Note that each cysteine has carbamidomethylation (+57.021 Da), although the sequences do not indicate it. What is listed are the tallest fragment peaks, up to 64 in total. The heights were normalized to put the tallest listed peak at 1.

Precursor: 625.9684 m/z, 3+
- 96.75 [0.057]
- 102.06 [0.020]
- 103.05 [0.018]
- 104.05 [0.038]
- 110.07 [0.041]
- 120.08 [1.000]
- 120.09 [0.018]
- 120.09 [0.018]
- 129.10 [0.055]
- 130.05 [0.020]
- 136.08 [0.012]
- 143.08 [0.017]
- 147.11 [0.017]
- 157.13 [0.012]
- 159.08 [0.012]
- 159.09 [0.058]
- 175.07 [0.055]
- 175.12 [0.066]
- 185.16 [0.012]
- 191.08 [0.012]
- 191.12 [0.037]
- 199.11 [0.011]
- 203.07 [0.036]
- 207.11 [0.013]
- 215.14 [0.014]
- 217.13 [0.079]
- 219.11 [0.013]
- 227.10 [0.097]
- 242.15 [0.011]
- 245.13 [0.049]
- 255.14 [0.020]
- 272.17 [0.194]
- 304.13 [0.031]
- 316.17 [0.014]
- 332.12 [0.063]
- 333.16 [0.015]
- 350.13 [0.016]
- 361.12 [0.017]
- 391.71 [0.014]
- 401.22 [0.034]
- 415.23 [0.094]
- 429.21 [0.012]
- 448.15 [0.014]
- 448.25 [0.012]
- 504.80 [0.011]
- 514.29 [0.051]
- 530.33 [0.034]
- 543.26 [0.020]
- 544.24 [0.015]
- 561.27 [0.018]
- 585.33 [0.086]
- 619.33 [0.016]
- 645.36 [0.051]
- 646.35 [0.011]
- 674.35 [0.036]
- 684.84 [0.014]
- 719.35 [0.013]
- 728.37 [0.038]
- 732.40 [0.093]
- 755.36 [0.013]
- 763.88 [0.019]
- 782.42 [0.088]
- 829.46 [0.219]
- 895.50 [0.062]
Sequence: DSFASMNDILHDLLER (confidence 99%)
Elemental formula: C80H126N22O28S; Mass error: +0.1 ppm; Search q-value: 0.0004; From protein: Uncharacterized protein (TRIADDRAFT_59044, B3S4D3); Location: 1199-1214; Precursor neutral mass: 1874.883 Da; Stretches of unproven order: D1-S2, N7-D8, L13-E15
Explained peaks:
m/z 102.06: imm E
m/z 104.05: imm M
m/z 110.07: imm H
m/z 120.08: imm F
m/z 159.08: int. AS
m/z 175.07: a2+
m/z 175.12: y1+
m/z 191.12: int. FA-CO
m/z 203.07: b2+
m/z 219.11: int. FA
m/z 332.12: b3-H2O+
m/z 350.13: b3+
m/z 361.12: int. MND
m/z 391.71: y6++
m/z 448.15: int. SMND
m/z 448.25: y7++
m/z 504.80: y8++
m/z 530.33: y4+
m/z 619.33: y10++
m/z 645.36: y5+
m/z 684.84: y11++
m/z 719.35: y12-H2O++
m/z 728.37: y12++
m/z 755.36: y13-NH3++
m/z 763.88: y13++
m/z 782.42: y6+
m/z 895.50: y7+
Probably co-isolated: QGFIDLPEFPFALEPR/3 at m/z 625.99, with y2+ 272.17, b3+ 333.16, y3+ 401.22, y4+ 514.29, b5+ 561.27, y5+ 585.33, b6+ 674.35, y6+ 732.40, y7+ 829.46

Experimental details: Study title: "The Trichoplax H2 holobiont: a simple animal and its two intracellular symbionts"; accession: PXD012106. The material is from Trichoplax sp. H2. The sample: material: whole animals. Proteolysis was carried out with trypsin. The measurements used Q Exactive as the mass spectrometer and HCD for fragmentation.